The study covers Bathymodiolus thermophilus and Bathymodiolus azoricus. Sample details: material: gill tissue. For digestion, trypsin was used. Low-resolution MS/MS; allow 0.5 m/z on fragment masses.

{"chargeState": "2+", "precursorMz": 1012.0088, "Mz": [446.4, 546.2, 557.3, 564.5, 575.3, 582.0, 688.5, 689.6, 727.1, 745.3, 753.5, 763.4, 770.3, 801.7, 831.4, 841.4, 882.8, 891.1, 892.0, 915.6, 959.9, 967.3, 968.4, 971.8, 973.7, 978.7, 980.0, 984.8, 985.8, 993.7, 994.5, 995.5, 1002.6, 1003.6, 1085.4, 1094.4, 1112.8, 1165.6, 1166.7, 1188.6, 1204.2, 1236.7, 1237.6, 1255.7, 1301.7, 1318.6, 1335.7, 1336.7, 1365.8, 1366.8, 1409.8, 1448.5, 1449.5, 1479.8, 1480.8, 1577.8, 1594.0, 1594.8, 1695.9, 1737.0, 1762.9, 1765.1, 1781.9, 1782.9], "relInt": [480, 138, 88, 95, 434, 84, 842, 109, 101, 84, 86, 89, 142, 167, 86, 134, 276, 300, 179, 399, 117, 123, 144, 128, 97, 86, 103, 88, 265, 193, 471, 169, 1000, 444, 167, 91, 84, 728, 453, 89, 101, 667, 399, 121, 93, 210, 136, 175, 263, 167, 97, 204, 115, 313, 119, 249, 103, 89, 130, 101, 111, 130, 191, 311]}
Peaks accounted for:
m/z 446.4: y(4)
m/z 557.3: y(5)-H2O
m/z 575.3: y(5)
m/z 688.5: y(6)
m/z 689.6: y(6) iso1
m/z 770.3: b(7)-NH3
m/z 801.7: y(7)
m/z 841.4: b(8)-NH3
m/z 915.6: y(8)
m/z 1002.6: y(9)
m/z 1003.6: y(9) iso1
m/z 1165.6: y(10)
m/z 1166.7: y(10) iso1
m/z 1236.7: y(11)
m/z 1237.6: y(11) iso1
m/z 1318.6: b(12)-NH3
m/z 1335.7: b(12)
m/z 1365.8: y(12)
m/z 1366.8: y(12) iso1
m/z 1479.8: y(13)
m/z 1480.8: y(13) iso1
m/z 1577.8: b(14)
m/z 1781.9: y(16)
ID: IQSTNNEAYSNIIEGTLR [99%]
Formula: C85H139N25O32 | Calculated monoisotopic mass: 2022.0018 Da | Error: +0.6 ppm | Explained intensity: 58% | Cleavages seen: 11 of 17 | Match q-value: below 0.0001 | Neutral mass: 2022.003 Da | Order not shown by the fragments: I1-Q2, S3-N5, G15-R18